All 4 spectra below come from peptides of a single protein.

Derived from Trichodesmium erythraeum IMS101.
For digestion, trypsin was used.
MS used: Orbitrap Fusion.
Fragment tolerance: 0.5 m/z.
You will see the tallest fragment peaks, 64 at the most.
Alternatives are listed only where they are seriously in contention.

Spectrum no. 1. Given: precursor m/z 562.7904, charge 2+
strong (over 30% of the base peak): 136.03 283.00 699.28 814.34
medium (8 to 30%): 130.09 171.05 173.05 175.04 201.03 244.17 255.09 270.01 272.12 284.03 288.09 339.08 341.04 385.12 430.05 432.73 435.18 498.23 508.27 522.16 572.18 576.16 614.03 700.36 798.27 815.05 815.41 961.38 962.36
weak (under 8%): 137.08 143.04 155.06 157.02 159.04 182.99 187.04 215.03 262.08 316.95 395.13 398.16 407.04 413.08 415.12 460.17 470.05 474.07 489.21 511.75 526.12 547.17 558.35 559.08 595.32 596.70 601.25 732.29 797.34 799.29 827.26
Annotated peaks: 157.02 = y1-H2O; 175.04 = y1; 255.09 = y2-NH3; 272.12 = y2; 283.00 = a2; 385.12 = y3; 398.16 = a3; 498.23 = y4; 595.32 = y5-NH3; 699.28 = y6; 700.36 = y6 M+1; 797.34 = y7-NH3; 814.34 = y7; 961.38 = y8; 962.36 = y8 M+1
Interpretation: YFDSNLLPR
Confidence in the match: 99%
Also possible: -

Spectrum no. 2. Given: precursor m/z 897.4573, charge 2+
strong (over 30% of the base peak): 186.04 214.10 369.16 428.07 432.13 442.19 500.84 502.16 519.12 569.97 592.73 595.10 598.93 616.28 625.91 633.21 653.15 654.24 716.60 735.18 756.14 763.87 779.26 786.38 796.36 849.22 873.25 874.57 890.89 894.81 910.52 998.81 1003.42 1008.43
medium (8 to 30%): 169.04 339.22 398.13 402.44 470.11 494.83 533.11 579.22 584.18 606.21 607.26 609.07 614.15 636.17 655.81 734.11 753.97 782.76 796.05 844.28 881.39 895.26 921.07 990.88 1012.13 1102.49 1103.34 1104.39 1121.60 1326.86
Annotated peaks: 186.04 = a2 or y2-H2O; 214.10 = b2; 369.16 = b4-NH3; 432.13 = y4; 519.12 = y5; 584.18 = b6-H2O; 633.21 = y6; 786.38 = b8; 796.36 = y7; 881.39 = b9-H2O; 895.26 = y8; 1008.43 = y9; 1121.60 = y10
Interpretation: NVATSEALIVYNSNNGK
Confidence in the match: 99%
Also possible: -

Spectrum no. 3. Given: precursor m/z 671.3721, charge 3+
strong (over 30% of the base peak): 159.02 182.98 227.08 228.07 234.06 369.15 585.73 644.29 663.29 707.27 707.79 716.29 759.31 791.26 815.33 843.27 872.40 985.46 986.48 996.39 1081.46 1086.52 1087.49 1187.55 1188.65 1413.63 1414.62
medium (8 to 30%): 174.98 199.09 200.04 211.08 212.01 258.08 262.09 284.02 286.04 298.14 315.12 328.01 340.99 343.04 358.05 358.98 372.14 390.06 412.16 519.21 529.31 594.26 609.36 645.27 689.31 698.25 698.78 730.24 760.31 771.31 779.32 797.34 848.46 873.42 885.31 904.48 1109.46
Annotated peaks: 174.98 = y1; 211.08 = b2-NH3; 228.07 = b2; 286.04 = y2-NH3; 315.12 = b3; 529.31 = y4; 594.26 = y10++; 644.29 = y5; 645.27 = y5 M+1; 698.25 = y12-H2O++; 707.27 = y12++; 759.31 = y6; 760.31 = y6 M+1; 797.34 = a8; 872.40 = y7; 873.42 = y7 M+1; 985.46 = y8; 986.48 = y8 M+1; 1086.52 = y9; 1087.49 = y9 M+1; 1187.55 = y10; 1413.63 = y12; 1414.62 = y12 M+1
Interpretation: LNSVANPETTILDDIIKR
Confidence in the match: 99%
Also possible: -

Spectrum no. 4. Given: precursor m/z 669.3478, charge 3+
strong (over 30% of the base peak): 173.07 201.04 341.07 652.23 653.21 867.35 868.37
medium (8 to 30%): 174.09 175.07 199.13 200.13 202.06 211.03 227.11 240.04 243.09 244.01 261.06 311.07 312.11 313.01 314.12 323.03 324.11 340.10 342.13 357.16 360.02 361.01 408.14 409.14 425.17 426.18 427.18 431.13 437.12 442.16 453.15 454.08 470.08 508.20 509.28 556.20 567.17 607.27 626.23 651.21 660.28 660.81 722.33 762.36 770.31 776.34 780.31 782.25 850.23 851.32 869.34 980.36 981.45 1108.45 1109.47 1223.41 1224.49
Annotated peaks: 173.07 = a2; 175.07 = y1; 201.04 = b2; 312.11 = y2; 314.12 = b3; 408.14 = y3-H2O; 409.14 = y3-NH3 or b4-H2O; 426.18 = y3; 556.20 = b5; 652.23 = y5; 653.21 = y5 M+1; 780.31 = y6; 867.35 = y7; 980.36 = y8; 981.45 = y8 M+1; 1108.45 = y9; 1109.47 = y9 M+1; 1223.41 = y10; 1224.49 = y10 M+1
Interpretation: SLILENLDQLSQPENHR
Confidence in the match: 99%
Also possible: -

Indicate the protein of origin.
Na-Ca exchanger/integrin-beta4 (Tery_4754, Q10VL5).